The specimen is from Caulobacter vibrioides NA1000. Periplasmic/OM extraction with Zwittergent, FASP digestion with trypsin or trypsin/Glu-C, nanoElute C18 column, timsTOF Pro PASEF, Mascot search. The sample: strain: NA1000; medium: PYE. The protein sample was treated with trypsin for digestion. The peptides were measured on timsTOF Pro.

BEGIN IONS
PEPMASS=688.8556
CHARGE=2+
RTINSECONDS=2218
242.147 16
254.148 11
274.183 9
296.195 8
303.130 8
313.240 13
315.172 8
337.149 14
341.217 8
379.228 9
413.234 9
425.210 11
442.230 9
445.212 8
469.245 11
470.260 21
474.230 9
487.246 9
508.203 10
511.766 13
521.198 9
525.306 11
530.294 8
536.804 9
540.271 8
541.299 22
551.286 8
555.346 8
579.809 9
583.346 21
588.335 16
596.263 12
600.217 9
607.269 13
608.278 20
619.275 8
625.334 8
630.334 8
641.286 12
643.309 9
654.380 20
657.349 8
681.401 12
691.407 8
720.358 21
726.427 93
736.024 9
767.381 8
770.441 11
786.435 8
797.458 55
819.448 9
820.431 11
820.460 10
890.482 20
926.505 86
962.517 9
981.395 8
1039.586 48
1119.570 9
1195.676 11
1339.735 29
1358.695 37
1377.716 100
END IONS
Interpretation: SGLGTAAVIVMDKD
Chance of being right: 70%
Peak labels:
  315.172 b4
  469.245 b6-H2O
  487.246 b6
  508.203 y4
  540.271 b7-H2O
  551.286 y11-H2O(2+)
  607.269 y5
  657.349 b8
  720.358 y6
  770.441 b9
  890.482 y8
  1119.570 y11